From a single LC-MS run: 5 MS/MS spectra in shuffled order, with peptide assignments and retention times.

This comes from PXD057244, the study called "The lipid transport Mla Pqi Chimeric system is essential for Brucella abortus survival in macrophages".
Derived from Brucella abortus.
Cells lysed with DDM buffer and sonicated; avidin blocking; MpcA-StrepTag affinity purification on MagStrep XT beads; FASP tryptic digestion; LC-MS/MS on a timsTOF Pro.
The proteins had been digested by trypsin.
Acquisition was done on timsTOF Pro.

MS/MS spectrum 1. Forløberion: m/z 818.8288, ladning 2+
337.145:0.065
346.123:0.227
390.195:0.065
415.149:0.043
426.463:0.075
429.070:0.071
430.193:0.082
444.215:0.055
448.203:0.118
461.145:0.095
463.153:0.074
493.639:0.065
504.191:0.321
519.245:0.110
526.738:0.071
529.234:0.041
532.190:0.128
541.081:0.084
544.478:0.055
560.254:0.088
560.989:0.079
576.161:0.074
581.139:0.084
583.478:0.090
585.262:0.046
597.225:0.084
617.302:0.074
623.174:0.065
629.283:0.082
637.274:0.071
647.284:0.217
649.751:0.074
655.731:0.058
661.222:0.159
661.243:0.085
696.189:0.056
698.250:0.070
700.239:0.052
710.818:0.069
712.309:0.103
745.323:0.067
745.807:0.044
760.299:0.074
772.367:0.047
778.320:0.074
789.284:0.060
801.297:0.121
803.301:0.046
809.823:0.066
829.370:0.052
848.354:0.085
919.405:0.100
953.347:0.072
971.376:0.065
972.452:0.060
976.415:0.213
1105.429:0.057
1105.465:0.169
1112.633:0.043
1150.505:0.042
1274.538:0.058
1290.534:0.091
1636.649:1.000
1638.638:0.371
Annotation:
m/z 448.203: y4+
m/z 519.245: y5+ +A
m/z 848.354: y8+ +AEE
m/z 919.405: y9+ +A
m/z 976.415: y10+ +G
m/z 1105.465: y11+ +E
m/z 346.123: b3+ +SEE
m/z 461.145: b4+ +N[Deamidated]
m/z 532.190: b5+ +A
m/z 661.222: b6+ +E
m/z 789.284: b8+ +GA
m/z 430.193: y4-H2O+
m/z 760.299: y7-NH3+
m/z 637.274: y13-H2O++
m/z 700.239: b7-H2O+
m/z 971.376: b10-H2O+
m/z 504.191: a5+
m/z 809.823: prec-H2O++
m/z 1636.649: prec+
Sequence: SEEN[Deamidated]AEGAAEEAKDGE (0.98)
RT (min): 14.0

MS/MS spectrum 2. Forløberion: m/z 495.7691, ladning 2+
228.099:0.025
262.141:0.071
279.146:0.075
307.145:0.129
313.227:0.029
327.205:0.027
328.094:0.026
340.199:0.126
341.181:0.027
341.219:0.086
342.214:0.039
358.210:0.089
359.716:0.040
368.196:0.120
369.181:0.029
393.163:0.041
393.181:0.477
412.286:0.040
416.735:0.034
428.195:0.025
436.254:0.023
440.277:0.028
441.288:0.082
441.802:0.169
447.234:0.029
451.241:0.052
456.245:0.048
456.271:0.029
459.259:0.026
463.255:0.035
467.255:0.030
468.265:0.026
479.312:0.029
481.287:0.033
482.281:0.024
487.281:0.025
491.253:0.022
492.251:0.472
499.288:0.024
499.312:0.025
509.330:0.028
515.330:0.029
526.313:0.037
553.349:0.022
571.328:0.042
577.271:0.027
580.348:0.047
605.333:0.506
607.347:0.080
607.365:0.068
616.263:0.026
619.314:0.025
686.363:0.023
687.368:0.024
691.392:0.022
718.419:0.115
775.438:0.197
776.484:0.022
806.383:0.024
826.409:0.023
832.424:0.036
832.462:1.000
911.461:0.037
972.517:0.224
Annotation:
m/z 262.141: y2+ +DK
m/z 393.181: y3+ +M
m/z 492.251: y4+ +V
m/z 605.333: y5+ +I
m/z 718.419: y6+ +L
m/z 359.716: y6++
m/z 775.438: y7+ +G
m/z 832.462: y8+ +G
m/z 416.735: y8++
m/z 467.255: y9++ +T
m/z 499.288: b6+
m/z 368.196: b5-H2O+
m/z 580.348: b7-H2O+
m/z 826.409: b9-H2O+
m/z 341.219: internal GGLI
Sequence: GTGGLIVMDK (0.99)
RT (min): 27.4

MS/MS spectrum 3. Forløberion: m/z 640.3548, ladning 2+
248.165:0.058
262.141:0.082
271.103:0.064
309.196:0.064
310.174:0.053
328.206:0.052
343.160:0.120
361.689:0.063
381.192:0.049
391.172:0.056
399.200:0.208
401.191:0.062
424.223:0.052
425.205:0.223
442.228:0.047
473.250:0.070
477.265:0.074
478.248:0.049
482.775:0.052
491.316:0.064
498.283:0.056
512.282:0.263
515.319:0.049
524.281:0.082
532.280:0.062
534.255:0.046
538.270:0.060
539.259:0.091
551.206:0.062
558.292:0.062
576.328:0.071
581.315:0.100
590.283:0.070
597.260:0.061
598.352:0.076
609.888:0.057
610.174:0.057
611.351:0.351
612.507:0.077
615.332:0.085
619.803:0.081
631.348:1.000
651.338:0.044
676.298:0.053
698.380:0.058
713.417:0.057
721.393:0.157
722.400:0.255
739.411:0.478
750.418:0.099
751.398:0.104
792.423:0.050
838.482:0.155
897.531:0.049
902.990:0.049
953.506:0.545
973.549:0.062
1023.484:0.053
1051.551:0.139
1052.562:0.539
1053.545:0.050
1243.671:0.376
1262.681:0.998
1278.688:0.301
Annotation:
m/z 262.141: y2+ +DK
m/z 399.200: y3+ +H
m/z 512.282: y4+ +L
m/z 611.351: y5+ +V
m/z 739.411: y6+ +Q
m/z 838.482: y7+ +V
m/z 953.506: y8+ +D
m/z 477.265: y8++
m/z 1052.562: y9+ +V
m/z 576.328: y10++ +V
m/z 442.228: b4+
m/z 381.192: y3-H2O+
m/z 721.393: y6-H2O+
m/z 361.689: y6-NH3++
m/z 309.196: b3-H2O+
m/z 310.174: b3-NH3+
m/z 424.223: b4-H2O+
m/z 425.205: b4-NH3+
m/z 524.281: b5-NH3+
m/z 651.338: b6-H2O+
m/z 750.418: b7-H2O+
m/z 751.398: b7-NH3+
m/z 558.292: b10-H2O++
m/z 631.348: prec-H2O++
m/z 343.160: internal DVQ
Sequence: QVVDVQVLHDK (0.99)
RT (min): 25.0

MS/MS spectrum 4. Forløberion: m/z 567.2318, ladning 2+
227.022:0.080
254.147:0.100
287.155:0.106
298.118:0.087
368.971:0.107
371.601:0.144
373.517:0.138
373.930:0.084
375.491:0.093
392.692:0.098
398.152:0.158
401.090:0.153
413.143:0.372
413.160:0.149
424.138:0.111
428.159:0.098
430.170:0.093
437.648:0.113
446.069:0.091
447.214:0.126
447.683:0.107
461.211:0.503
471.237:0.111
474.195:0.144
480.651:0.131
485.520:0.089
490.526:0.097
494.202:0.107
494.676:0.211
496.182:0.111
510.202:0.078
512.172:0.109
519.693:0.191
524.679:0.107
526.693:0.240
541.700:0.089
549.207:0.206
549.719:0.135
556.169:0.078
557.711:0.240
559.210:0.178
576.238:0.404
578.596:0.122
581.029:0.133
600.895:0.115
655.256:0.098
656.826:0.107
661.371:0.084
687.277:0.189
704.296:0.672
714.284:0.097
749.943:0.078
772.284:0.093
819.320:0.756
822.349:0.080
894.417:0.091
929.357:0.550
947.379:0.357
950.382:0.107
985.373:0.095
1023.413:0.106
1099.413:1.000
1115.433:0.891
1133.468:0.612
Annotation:
m/z 461.211: y4+
m/z 576.238: y5+ +N[Deamidated]
m/z 704.296: y6+ +Q
m/z 819.320: y7+ +D
m/z 947.379: y8+ +Q
m/z 474.195: y8++
m/z 430.170: b3+ +WQD
m/z 559.210: y5-NH3+
m/z 298.118: b2-NH3+
m/z 413.143: b3-NH3+
m/z 1133.468: prec+
Sequence: WQDQN[Deamidated]GNDR (0.98)
RT (min): 9.4

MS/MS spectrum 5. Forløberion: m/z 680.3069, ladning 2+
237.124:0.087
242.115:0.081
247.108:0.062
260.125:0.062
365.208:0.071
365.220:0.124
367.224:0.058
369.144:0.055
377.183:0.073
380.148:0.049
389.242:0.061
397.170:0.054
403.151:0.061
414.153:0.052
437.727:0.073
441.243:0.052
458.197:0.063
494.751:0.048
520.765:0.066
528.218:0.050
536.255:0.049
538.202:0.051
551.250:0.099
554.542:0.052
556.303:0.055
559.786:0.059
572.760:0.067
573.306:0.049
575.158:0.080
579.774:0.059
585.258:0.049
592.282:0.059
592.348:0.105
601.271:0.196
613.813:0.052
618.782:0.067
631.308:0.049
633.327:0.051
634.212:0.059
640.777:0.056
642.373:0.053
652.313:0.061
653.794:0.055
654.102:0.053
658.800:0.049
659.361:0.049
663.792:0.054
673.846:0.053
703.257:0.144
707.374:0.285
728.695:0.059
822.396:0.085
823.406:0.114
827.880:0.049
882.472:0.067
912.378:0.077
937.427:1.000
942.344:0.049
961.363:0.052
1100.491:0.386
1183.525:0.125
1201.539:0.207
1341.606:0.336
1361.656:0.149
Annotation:
m/z 365.220: y3+ +FAK
m/z 592.348: y5+ +NI
m/z 707.374: y6+ +N[Deamidated]
m/z 822.396: y7+ +D
m/z 937.427: y8+ +D
m/z 1100.491: y9+ +Y
m/z 1201.539: y10+ +T
m/z 601.271: y10++
m/z 260.125: b3+ +SAT
m/z 1183.525: y10-H2O+
m/z 242.115: b3-H2O+
m/z 380.148: internal TYD
Sequence: SATYDDN[Deamidated]NIFAK (0.95); alternatively SATYDDNN[Deamidated]IFAK (0.05)
The site of the modification is ambiguous.
RT (min): 27.4